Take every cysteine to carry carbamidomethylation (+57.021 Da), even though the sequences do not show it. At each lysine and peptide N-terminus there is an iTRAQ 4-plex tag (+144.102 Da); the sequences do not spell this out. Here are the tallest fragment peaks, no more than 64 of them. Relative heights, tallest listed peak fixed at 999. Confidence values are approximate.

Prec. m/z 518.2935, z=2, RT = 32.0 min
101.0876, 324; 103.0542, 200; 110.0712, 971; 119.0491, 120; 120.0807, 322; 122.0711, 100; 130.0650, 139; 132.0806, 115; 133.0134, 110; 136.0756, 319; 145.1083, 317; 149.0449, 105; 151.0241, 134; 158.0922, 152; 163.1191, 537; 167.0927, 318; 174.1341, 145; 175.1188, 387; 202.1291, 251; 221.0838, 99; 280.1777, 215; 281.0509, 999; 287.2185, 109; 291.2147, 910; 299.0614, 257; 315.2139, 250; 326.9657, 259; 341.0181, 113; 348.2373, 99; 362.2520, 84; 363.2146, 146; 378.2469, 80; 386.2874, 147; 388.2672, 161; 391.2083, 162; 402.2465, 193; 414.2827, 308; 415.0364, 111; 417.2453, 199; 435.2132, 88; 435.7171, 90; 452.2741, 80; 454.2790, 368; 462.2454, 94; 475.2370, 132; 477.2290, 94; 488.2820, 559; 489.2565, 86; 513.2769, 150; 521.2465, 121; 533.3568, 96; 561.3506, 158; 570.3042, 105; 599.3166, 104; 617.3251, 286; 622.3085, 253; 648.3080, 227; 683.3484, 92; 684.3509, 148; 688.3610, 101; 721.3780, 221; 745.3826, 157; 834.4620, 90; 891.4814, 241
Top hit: GIVFHYR
Confidence: 0.90
Mods: only the fixed ones
Theoretical neutral mass: 1034.5783 Da
Mass error: -5.7 ppm
Intensity explained: 33%
Cleavages seen: 5 of 6
Taxon: Homo sapiens
Fragment matches: [(175.12, "y1 +R"), (475.24, "y3 +HY"), (622.31, "y4 +F"), (721.38, "y5 +V"), (834.46, "y6 +I"), (202.13, "b1 +G"), (315.21, "b2 +I"), (414.28, "b3 +V"), (561.35, "b4 +F"), (158.09, "y1-NH3"), (174.13, "a1"), (287.22, "a2"), (386.29, "a3"), (533.36, "a4"), (110.07, "immonium H"), (120.08, "immonium F"), (136.08, "immonium Y"), (145.11, "cleaved tag")]

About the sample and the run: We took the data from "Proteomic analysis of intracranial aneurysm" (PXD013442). The origin of the sample is Homo sapiens. Recorded for this sample: material: brain vessel tissue; groups in itraq mix: control and three intracranial aneurysm subgroups (pooled). Enzyme: trypsin. For these measurements the instrument was LTQ Orbitrap and fragmentation was done by HCD.